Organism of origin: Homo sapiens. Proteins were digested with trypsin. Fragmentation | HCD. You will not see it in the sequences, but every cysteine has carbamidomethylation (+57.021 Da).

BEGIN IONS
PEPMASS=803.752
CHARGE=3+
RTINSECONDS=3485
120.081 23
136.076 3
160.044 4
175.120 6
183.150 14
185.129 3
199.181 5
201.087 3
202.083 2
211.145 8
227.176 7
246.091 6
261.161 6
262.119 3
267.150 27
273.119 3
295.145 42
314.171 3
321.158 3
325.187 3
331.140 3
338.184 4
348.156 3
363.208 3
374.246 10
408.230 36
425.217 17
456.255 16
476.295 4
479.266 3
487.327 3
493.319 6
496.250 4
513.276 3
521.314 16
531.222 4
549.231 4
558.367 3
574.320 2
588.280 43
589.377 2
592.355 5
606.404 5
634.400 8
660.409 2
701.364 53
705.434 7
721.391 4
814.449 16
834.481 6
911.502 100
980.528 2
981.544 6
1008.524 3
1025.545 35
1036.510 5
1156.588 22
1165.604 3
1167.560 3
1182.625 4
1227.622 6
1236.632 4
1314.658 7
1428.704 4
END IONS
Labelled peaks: y1+ 175.120, y2+ 338.184, y3+ 425.217, y4+ 588.280, y5+ 701.364, y6+ 814.449, y7+ 911.502, y7++ 456.255, y8+ 1025.545, y8++ 513.276, y9+ 1156.588, y10+ 1227.622, y11+ 1314.658, y12+ 1428.704, b2+ 295.145, b3+ 408.230, b4+ 521.314, b5+ 634.400, b6+ 705.434, b7+ 834.481, b8+ 981.544, b10+ 1182.625, y2-NH3+ 321.158, y8-NH3+ 1008.524, b10-NH3+ 1165.604, b11-NH3+ 1236.632, a2+ 267.150, a4+ 493.319, a5+ 606.404, internal PI-CO 183.150, internal LA 185.129, internal LL-CO 199.181, internal AE 201.087, internal NS 202.083, internal PI 211.145, internal LL 227.176, internal MN 246.091, internal FL 261.161, internal FN 262.119, internal NSA 273.119, internal LAE 314.171, internal NPI 325.187, internal AEF 348.156, internal FLL 374.246, internal FLLL 487.327, imm. F 120.081, imm. Y 136.076
Shortlist: {"FFLLLAEFNSAMNPIIYSYR": "99%"}
Explained intensity: 91%
Bonds covered: 18 of 19
Protein: Lysophosphatidic acid receptor 1 (LPAR1, Q92633)
Protein's organism: Homo sapiens
Stretches of unproven order: none